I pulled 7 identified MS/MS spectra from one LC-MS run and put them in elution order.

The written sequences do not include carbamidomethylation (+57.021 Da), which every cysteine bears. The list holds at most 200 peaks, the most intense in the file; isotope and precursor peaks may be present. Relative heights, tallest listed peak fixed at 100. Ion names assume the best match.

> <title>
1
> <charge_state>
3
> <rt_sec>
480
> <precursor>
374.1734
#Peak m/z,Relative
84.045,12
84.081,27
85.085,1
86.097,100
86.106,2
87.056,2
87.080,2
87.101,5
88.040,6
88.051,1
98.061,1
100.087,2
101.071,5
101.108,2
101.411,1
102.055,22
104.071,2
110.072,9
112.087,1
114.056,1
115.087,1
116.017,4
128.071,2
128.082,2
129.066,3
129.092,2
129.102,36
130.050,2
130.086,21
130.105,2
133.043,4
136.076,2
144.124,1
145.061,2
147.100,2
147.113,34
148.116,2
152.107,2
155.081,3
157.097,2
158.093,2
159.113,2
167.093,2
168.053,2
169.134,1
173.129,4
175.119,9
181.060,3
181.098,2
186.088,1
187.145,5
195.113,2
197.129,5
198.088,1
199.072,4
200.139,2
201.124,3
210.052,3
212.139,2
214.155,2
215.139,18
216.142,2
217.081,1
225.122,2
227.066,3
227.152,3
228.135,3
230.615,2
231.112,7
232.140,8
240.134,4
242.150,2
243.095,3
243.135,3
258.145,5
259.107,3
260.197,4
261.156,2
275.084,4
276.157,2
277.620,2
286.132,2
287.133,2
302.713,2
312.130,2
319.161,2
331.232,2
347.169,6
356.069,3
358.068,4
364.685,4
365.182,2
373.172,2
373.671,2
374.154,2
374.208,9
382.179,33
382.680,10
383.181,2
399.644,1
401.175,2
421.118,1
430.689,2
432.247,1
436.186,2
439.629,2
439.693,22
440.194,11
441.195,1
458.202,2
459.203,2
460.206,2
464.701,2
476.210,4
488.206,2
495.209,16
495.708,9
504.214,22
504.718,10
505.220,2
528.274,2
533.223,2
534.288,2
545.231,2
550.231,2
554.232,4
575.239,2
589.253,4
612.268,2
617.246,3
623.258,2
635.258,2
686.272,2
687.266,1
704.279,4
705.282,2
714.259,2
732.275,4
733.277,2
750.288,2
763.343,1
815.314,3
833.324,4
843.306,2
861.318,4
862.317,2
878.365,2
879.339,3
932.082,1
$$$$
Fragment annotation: 84.05 (imm(E-H2O)); 84.08 (imm(K-NH3)); 85.09 (imm(K-NH3) M+1); 86.10 (imm(L/I)); 87.06 (imm(N)); 88.04 (imm(D)); 101.11 (imm(K)); 102.06 (imm(E)); 112.09 (imm(R-NH3)); 129.10 (y(1)-H2O); 130.09 (y(1)-NH3); 130.11 (y(1)-H2O M+1); 133.04 (imm(C(cam))); 147.11 (y(1)); 148.12 (y(1) M+1); 215.14 (a(2)); 216.14 (a(2) M+1); 225.12 (b(2)-H2O); 243.14 (b(2)); 258.15 (y(2)-H2O); 276.16 (y(2)); 382.18 (y(6) 2+); 382.68 (y(6) 2+ M+1); 383.18 (y(6) 2+ M+2); 430.69 (y(7)-H2O 2+); 436.19 (y(3)); 439.69 (y(7) 2+); 440.19 (y(7) 2+ M+1); 458.20 (int. EDGR); 488.21 (int. GRNC); 495.21 (y(8)-H2O 2+); 495.71 (y(8)-H2O 2+ M+1); 504.21 (y(8) 2+); 504.72 (y(8) 2+ M+1); 505.22 (y(8) 2+ M+2); 550.23 (y(4))
Assignment: LEDGRNCEK (0.99)
Elemental formula: C43H73N15O18S
Intensity explained: 60%
Backbone bonds with an ion: 7 of 8

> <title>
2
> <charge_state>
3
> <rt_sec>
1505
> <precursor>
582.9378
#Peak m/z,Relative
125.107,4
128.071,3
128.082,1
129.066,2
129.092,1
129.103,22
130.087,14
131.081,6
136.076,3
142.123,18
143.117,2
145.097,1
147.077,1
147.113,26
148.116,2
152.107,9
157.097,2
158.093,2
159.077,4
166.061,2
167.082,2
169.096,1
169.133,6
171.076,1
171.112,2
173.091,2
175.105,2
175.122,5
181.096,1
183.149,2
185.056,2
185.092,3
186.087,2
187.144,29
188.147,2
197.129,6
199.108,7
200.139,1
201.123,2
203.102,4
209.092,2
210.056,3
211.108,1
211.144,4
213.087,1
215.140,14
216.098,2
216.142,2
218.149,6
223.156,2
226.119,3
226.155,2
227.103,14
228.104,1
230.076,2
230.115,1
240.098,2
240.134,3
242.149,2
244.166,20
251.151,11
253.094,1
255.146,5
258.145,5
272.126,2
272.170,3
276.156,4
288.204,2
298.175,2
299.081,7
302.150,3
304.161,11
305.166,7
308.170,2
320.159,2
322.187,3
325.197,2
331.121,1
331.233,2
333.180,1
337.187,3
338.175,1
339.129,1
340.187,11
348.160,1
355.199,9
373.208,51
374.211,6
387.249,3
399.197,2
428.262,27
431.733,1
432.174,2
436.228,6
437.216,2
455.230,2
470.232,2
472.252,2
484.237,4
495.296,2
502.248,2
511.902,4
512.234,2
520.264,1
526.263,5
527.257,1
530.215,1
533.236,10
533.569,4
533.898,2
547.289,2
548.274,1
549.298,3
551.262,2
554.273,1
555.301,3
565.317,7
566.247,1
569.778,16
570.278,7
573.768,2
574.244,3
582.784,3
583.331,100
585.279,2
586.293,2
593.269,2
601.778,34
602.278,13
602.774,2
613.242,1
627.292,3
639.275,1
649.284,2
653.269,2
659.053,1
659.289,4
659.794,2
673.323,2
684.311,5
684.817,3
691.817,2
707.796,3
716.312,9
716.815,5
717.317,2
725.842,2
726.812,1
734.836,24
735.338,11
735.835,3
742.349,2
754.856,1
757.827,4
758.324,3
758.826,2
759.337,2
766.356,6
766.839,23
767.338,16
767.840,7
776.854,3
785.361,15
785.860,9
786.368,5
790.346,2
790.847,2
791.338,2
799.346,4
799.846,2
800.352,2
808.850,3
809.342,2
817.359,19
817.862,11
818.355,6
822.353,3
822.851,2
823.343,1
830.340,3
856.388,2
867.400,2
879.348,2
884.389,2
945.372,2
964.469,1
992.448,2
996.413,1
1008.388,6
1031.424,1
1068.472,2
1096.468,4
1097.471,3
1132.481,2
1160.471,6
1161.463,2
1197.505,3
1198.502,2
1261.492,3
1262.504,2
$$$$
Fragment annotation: 129.10 (y(1)-H2O); 130.09 (y(1)-NH3); 147.11 (y(1)); 148.12 (y(1) M+1); 187.14 (a(2)); 188.15 (a(2) M+1); 197.13 (b(2)-H2O); 215.14 (b(2)); 216.14 (b(2) M+1); 258.15 (y(2)-H2O); 276.16 (y(2)); 298.18 (b(3)-H2O); 355.20 (y(3)-H2O); 373.21 (y(3)); 374.21 (y(3) M+1); 432.17 (int. TTND); 484.24 (y(4)-H2O); 502.25 (y(4)); 569.78 (y(10)-CH4SO 2+); 570.28 (y(10)-CH4SO 2+ M+1); 593.27 (y(10)-NH3 2+); 601.78 (y(10) 2+); 602.28 (y(10) 2+ M+1); 602.77 (y(10) 2+ M+2); 627.29 (y(11)-CH4SO 2+); 649.28 (y(5)); 659.29 (y(11) 2+); 659.79 (y(11) 2+ M+1); 684.31 (y(12)-CH4SO 2+); 684.82 (y(12)-CH4SO 2+ M+1); 707.80 (y(12)-NH3 2+); 716.31 (y(12) 2+); 716.82 (y(12) 2+ M+1); 717.32 (y(12) 2+ M+2); 734.84 (y(13)-CH4SO 2+); 735.34 (y(13)-CH4SO 2+ M+1); 735.84 (y(13)-CH4SO 2+ M+2); 757.83 (y(13)-H2O 2+); 758.32 (y(13)-H2O 2+ M+1); 758.83 (y(13)-H2O 2+ M+2); 766.84 (y(13) 2+); 767.34 (y(13) 2+ M+1); 767.84 (y(13) 2+ M+2); 785.36 (y(14)-CH4SO 2+); 785.86 (y(14)-CH4SO 2+ M+1); 786.37 (y(14)-CH4SO 2+ M+2); 808.85 (y(14)-NH3 2+); 817.36 (y(14) 2+); 817.86 (y(14) 2+ M+1)
Assignment: LTTNDGPRNEM[Oxidation]EPEK (0.99)
Elemental formula: C70H115N21O29S
Intensity explained: 45%
Backbone bonds with an ion: 10 of 14

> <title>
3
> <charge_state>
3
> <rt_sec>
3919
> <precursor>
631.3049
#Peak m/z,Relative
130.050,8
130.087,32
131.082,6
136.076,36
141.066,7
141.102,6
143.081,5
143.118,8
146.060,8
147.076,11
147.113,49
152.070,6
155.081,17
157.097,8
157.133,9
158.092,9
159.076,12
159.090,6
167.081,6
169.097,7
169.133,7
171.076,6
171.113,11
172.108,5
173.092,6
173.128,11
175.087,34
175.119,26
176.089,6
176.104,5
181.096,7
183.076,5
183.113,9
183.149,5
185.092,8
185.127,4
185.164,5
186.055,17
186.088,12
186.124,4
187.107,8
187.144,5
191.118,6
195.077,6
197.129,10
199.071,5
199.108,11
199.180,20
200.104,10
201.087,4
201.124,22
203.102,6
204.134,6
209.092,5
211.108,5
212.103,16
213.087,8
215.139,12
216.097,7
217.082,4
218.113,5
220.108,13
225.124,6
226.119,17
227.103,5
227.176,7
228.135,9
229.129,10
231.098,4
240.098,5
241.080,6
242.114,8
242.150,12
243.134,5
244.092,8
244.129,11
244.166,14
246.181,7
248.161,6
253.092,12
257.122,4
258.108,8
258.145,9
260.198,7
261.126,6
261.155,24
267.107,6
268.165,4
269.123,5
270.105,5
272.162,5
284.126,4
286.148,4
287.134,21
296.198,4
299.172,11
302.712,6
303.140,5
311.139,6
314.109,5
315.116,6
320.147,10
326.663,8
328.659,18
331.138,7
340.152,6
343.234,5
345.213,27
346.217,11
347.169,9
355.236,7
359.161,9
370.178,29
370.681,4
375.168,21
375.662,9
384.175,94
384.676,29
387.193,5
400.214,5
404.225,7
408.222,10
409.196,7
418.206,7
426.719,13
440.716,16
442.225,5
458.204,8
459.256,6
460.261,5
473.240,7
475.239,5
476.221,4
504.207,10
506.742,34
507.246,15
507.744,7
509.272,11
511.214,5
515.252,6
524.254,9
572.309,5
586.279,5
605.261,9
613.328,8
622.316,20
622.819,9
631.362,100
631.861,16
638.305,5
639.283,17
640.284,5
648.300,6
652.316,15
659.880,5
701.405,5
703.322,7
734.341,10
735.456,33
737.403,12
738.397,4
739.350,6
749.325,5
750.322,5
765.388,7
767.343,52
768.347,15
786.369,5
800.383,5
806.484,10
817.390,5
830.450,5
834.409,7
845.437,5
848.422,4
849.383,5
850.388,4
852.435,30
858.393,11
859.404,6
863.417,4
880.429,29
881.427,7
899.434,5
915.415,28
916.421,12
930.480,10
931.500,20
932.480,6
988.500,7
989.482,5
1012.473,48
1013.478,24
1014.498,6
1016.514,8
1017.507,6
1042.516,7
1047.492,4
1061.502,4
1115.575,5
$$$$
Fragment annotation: 130.09 (y(1)-NH3); 131.08 (y(2) 2+); 136.08 (imm(Y)); 147.11 (y(1)); 212.10 (int. PGG); 244.13 (y(2)-NH3); 253.09 (b(2)); 261.16 (y(2)); 268.17 (int. LPG); 311.14 (b(5)-H2O 2+); 320.15 (b(5) 2+); 375.17 (b(6)-H2O 2+); 375.66 (b(6)-NH3 2+); 384.18 (b(6) 2+); 384.68 (b(6) 2+ M+1); 408.22 (y(3)); 409.20 (b(3)); 440.72 (b(7) 2+); 504.21 (int. PGGYE); 506.74 (y(9) 2+); 507.25 (y(9) 2+ M+1); 507.74 (y(9) 2+ M+2); 509.27 (y(4)); 524.25 (int. HRTE); 638.31 (y(5)); 639.28 (b(5)); 640.28 (b(5) M+1); 734.34 (b(13)-NH3 2+); 739.35 (a(6)); 749.33 (b(6)-H2O); 750.32 (b(6)-H2O M+1); 767.34 (b(6)); 768.35 (b(6) M+1); 852.44 (a(7)); 858.39 (y(7)); 859.40 (y(7) M+1); 880.43 (b(7)); 881.43 (b(7) M+1); 915.42 (y(8)); 916.42 (y(8) M+1); 1012.47 (y(9)); 1013.48 (y(9) M+1)
Assignment: DHRTEQLPGGYETFNK (0.99)
Elemental formula: C82H122N24O28
Intensity explained: 36%
Backbone bonds with an ion: 12 of 15

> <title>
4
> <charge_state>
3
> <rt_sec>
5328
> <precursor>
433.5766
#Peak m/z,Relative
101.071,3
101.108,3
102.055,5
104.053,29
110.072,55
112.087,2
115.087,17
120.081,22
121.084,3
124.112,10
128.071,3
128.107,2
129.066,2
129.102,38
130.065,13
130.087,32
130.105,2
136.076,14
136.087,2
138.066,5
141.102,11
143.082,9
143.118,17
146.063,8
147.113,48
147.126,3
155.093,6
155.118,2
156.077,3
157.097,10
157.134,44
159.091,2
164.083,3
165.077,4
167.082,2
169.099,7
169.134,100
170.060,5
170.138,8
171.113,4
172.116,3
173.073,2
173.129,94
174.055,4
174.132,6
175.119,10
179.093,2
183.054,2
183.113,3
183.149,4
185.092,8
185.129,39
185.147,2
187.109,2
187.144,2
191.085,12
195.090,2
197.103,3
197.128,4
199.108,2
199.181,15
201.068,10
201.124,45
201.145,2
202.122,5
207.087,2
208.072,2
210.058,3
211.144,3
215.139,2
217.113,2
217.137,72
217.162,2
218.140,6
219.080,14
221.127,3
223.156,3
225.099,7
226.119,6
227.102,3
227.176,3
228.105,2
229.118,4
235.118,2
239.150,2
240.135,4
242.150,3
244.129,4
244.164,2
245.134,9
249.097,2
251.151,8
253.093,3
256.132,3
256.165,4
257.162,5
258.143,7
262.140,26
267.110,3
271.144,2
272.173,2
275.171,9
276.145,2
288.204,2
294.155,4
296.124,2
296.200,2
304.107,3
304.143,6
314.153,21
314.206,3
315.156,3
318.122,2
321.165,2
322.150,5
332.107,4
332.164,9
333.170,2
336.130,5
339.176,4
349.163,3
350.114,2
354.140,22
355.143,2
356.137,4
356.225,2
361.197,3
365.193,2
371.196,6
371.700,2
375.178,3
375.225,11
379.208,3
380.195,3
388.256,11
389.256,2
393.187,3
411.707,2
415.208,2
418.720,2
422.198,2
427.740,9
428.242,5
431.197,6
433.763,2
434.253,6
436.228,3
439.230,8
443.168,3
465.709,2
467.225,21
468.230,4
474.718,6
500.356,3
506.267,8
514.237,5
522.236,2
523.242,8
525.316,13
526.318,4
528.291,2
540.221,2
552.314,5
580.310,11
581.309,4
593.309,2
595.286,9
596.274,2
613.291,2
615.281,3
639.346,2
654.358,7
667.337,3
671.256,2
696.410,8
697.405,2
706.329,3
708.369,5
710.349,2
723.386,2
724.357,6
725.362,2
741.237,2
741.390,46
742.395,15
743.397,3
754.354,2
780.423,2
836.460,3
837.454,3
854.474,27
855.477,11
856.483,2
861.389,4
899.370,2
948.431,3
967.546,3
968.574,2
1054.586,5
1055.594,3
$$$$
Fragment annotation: 101.07 (imm(Q)); 101.11 (imm(K)); 102.06 (imm(E)); 104.05 (imm(M)); 110.07 (imm(H)); 129.10 (y(1)-H2O); 130.09 (y(1)-NH3); 130.11 (y(1)-H2O M+1); 147.11 (y(1)); 217.14 (a(2)); 218.14 (a(2) M+1); 245.13 (b(2)); 257.16 (y(2)-H2O); 258.14 (y(2)-NH3); 275.17 (y(2)); 314.15 (b(3)-H2O); 314.21 (int. SLI); 315.16 (b(3)-H2O M+1); 332.16 (b(3)); 333.17 (b(3) M+1); 336.13 (int. SEH-H2O); 354.14 (int. SEH); 355.14 (int. SEH M+1); 371.20 (y(6) 2+); 371.70 (y(6) 2+ M+1); 379.21 (int. HLQ); 380.20 (int. EHL); 388.26 (y(3)); 389.26 (y(3) M+1); 427.74 (y(7) 2+); 428.24 (y(7) 2+ M+1); 467.23 (int. ISEH); 468.23 (int. ISEH M+1); 525.32 (y(4)); 526.32 (y(4) M+1); 654.36 (y(5)); 724.36 (y(6)-NH3); 725.36 (y(6)-NH3 M+1); 741.39 (y(6)); 742.40 (y(6) M+1); 743.40 (y(6) M+2); 836.46 (y(7)-H2O); 854.47 (y(7)); 855.48 (y(7) M+1); 856.48 (y(7) M+2); 1054.59 (y(9)); 1055.59 (y(9) M+1)
Assignment: IMSLISEHLQK (0.99)
Elemental formula: C57H99N15O17S
Intensity explained: 38%
Backbone bonds with an ion: 9 of 10

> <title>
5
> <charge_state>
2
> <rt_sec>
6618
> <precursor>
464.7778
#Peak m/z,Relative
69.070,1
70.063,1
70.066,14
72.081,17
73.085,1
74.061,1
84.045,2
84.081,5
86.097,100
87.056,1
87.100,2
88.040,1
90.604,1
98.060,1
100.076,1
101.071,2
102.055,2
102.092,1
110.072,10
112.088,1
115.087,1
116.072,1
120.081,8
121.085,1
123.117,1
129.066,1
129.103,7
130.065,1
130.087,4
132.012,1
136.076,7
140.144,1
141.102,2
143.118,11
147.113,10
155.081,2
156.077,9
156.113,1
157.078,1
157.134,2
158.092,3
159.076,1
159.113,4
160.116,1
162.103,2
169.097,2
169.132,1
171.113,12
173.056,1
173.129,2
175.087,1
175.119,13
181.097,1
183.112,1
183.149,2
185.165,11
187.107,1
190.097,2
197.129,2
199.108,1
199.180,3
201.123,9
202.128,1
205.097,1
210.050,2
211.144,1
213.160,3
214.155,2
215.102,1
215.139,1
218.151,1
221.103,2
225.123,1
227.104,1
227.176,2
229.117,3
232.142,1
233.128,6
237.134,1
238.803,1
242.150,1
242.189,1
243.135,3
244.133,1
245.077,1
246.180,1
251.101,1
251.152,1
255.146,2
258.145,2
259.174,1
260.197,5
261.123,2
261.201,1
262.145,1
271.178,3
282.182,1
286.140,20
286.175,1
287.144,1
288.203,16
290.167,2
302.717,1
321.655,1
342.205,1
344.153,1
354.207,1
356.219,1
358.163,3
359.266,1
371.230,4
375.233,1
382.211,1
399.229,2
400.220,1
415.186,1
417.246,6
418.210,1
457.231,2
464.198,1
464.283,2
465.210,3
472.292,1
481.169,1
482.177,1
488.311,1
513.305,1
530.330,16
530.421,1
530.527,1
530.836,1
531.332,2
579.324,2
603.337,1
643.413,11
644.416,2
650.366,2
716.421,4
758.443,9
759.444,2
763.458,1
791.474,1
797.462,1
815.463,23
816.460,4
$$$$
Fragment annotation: 84.05 (imm(E-H2O)); 86.10 (imm(L/I)); 87.10 (imm(L/I) M+1); 88.04 (imm(D)); 102.06 (imm(E)); 112.09 (imm(R-NH3)); 143.12 (a(2)); 158.09 (y(1)-NH3); 171.11 (b(2)); 173.06 (int. GD); 175.12 (y(1)); 199.18 (int. IL-CO); 201.12 (int. DI-CO); 202.13 (int. DI-CO M+1); 215.14 (int. LE-CO); 225.12 (int. LE-H2O); 227.18 (int. IL); 229.12 (int. DI); 243.14 (int. LE); 258.15 (a(3)); 271.18 (y(2)-NH3); 286.14 (b(3)); 287.14 (b(3) M+1); 288.20 (y(2)); 342.21 (int. DIL); 356.22 (int. ILE); 400.22 (y(3)-NH3); 417.25 (y(3)); 513.31 (y(4)-NH3); 530.33 (y(4)); 643.41 (y(5)); 644.42 (y(5) M+1); 758.44 (y(6)); 759.44 (y(6) M+1); 815.46 (y(7)); 816.46 (y(7) M+1)
Assignment: LGDILELR (0.99)
Elemental formula: C41H73N11O13
Intensity explained: 56%
Backbone bonds with an ion: 7 of 7

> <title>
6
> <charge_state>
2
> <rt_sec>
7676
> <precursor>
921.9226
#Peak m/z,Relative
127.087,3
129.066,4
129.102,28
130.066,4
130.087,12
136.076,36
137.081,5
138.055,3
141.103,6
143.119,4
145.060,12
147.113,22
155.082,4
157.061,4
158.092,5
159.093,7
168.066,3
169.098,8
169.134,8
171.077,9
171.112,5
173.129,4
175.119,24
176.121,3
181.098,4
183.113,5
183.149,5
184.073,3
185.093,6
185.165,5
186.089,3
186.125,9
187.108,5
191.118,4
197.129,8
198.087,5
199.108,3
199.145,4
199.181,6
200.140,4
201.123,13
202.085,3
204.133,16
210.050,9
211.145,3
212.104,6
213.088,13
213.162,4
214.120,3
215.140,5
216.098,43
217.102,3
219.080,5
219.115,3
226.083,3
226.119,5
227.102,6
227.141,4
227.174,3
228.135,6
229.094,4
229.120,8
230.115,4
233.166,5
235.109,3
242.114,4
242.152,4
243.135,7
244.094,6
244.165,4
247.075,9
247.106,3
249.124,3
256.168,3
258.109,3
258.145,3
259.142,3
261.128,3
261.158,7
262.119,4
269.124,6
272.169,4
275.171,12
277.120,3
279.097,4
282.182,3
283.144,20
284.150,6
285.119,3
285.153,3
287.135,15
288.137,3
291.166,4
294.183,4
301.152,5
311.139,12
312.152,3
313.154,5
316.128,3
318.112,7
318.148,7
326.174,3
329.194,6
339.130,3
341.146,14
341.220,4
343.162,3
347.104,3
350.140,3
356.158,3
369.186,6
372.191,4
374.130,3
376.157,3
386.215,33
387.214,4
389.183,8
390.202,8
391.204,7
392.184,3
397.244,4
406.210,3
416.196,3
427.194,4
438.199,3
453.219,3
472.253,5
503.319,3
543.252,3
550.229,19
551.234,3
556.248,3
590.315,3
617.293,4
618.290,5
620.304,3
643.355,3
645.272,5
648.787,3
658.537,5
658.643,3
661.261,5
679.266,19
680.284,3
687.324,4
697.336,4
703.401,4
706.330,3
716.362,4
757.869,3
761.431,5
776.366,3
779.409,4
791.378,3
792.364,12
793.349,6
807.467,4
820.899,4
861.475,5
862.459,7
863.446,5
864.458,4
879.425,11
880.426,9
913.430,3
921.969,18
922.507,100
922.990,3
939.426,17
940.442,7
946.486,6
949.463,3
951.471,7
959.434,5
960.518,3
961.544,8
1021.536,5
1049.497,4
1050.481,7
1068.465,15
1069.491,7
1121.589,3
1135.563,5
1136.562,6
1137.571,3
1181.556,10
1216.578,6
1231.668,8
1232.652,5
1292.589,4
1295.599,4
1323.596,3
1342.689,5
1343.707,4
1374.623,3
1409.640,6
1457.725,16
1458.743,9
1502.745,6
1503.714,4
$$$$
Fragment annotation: 129.10 (y(1)-H2O); 130.09 (y(1)-NH3); 145.06 (b(2)); 147.11 (y(1)); 186.13 (y(2)-H2O); 187.11 (y(2)-NH3); 198.09 (b(3)-H2O); 204.13 (y(2)); 216.10 (b(3)); 217.10 (b(3) M+1); 244.09 (int. DAG); 258.15 (y(3)-NH3); 259.14 (a(4)); 269.12 (b(4)-H2O); 275.17 (y(3)); 287.14 (b(4)); 288.14 (b(4) M+1); 347.10 (int. CDA); 372.19 (y(4)-H2O); 390.20 (y(4)); 416.20 (b(5)-H2O); 550.23 (y(5)); 551.23 (y(5) M+1); 645.27 (b(7)-NH3); 661.26 (y(6)-H2O); 679.27 (y(6)); 792.36 (y(7)); 939.43 (y(8)); 1068.47 (y(9)); 1181.56 (y(10)); 1295.60 (y(11)); 1409.64 (y(12))
Assignment: SGAAFNNLEFIECDAGK (0.99)
Elemental formula: C79H119N21O28S
Intensity explained: 25%
Backbone bonds with an ion: 15 of 16

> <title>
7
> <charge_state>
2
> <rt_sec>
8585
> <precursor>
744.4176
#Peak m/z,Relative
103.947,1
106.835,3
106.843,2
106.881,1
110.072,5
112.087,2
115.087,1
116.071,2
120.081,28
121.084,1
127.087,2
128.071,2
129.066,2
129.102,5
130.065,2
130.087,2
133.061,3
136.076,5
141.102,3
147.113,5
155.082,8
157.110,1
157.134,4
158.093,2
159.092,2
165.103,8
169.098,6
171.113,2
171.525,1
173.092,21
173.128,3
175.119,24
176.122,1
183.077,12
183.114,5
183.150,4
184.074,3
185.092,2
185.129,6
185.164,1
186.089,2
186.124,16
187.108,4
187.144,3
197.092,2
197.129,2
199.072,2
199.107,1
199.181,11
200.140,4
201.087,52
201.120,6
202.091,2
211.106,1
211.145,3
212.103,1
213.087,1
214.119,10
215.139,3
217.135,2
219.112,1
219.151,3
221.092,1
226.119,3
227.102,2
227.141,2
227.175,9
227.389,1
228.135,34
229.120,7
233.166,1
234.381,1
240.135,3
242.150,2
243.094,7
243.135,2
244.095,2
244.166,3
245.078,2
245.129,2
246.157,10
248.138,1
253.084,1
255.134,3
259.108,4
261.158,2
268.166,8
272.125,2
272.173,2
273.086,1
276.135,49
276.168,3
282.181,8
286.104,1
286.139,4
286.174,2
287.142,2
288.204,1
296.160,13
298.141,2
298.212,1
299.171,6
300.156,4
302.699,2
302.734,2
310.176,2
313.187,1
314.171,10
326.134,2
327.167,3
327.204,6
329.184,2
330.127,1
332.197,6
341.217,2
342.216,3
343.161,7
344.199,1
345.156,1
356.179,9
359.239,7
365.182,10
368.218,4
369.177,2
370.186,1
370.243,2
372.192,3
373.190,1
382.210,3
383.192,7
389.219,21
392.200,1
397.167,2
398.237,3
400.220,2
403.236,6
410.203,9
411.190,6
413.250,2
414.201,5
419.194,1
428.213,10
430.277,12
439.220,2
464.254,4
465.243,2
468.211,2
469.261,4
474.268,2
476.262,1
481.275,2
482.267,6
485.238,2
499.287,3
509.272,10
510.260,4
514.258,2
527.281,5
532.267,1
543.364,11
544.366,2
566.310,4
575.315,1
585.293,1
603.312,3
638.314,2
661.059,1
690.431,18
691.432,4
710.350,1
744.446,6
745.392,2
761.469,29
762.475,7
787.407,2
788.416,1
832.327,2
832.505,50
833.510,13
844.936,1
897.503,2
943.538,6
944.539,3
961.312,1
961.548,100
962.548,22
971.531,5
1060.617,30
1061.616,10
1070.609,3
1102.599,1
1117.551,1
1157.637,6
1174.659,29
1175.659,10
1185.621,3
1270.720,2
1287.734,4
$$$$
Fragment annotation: 112.09 (imm(R-NH3)); 120.08 (imm(F)); 121.08 (imm(F) M+1); 157.11 (y(1)-H2O); 157.13 (int. AL-CO); 158.09 (y(1)-NH3); 173.09 (a(2)); 175.12 (y(1)); 176.12 (y(1) M+1); 183.08 (b(2)-H2O); 185.13 (int. AL); 186.12 (int. NV-CO); 200.14 (int. LN-CO); 201.09 (b(2)); 202.09 (b(2) M+1); 211.11 (int. VE-H2O); 214.12 (int. NV); 219.11 (int. AF); 228.14 (int. LN); 229.12 (int. VE); 233.17 (int. FL-CO); 246.16 (y(2)); 261.16 (int. FL); 272.13 (int. EAA); 286.17 (a(3)); 296.16 (b(3)-H2O); 298.21 (int. LAI); 299.17 (int. ALN); 300.16 (int. VEA); 314.17 (b(3)); 327.20 (int. LNV); 332.20 (int. AFL); 342.22 (y(3)-NH3); 343.16 (int. NVE); 359.24 (y(3)); 398.24 (int. ALNV); 400.22 (a(4)); 403.24 (int. AAFL); 410.20 (b(4)-H2O); 411.19 (b(4)-NH3); 413.25 (y(4)-NH3); 414.20 (int. NVEA); 419.19 (int. EAAF); 428.21 (b(4)); 430.28 (y(4)); 481.28 (y(9) 2+); 499.29 (a(5)); 509.27 (b(5)-H2O); 510.26 (b(5)-NH3); 527.28 (b(5)); 543.36 (y(5)); 544.37 (y(5) M+1); 638.31 (b(6)-H2O); 690.43 (y(6)); 691.43 (y(6) M+1); 761.47 (y(7)); 762.48 (y(7) M+1); 832.51 (y(8)); 833.51 (y(8) M+1); 943.54 (y(9)-H2O); 944.54 (y(9)-H2O M+1); 961.55 (y(9)); 962.55 (y(9) M+1); 1060.62 (y(10)); 1061.62 (y(10) M+1); 1157.64 (y(11)-NH3); 1174.66 (y(11)); 1175.66 (y(11) M+1); 1270.72 (y(12)-NH3); 1287.73 (y(12))
Assignment: EALNVEAAFLAIAR (0.99)
Elemental formula: C67H110N18O20
Intensity explained: 64%
Backbone bonds with an ion: 12 of 13

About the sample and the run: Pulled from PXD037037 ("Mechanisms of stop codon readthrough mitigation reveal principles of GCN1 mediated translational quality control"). The study's record names Caenorhabditis elegans and Homo sapiens. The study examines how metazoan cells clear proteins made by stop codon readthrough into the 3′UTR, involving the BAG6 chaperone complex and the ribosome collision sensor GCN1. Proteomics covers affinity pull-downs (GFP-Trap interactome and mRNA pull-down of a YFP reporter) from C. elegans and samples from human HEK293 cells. Digestion of the proteins employed trypsin. Fragmentation was carried out by HCD, with Q Exactive HF as the instrument.